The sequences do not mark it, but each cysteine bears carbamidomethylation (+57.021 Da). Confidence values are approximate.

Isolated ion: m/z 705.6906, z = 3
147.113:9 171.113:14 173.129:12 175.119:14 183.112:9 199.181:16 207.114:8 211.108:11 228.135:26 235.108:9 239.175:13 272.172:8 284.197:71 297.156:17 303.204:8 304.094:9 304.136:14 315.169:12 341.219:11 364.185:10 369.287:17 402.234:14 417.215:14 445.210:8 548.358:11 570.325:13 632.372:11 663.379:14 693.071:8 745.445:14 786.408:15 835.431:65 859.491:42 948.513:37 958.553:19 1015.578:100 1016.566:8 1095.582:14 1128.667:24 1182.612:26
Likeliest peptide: SIYFQPPSFYVSAQDLPR (60%); or something else (40%)
Measured neutral mass: 2114.050 Da
Ion assignments: 173.129 [a2], 175.119 [y1], 183.112 [b2-H2O], 272.172 [y2], 364.185 [b3], 786.408 [y7]
Another precursor seems to contribute: LGLIGVNLTLDGVK (2+), giving 147.113 [y1], 171.113 [b2], 284.197 [b3], 303.204 [y3], 745.445 [y7], 859.491 [y8], 958.553 [y9], 1015.578 [y10], 1128.667 [y11]

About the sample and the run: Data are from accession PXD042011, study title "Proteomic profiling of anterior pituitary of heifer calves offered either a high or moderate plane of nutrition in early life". The sample was prepared from Bos taurus. Experimental condition: material: anterior pituitary; time: 21 weeks of age. Digestion: trypsin. The instrument was Q Exactive HF, and the fragmentation method was HCD.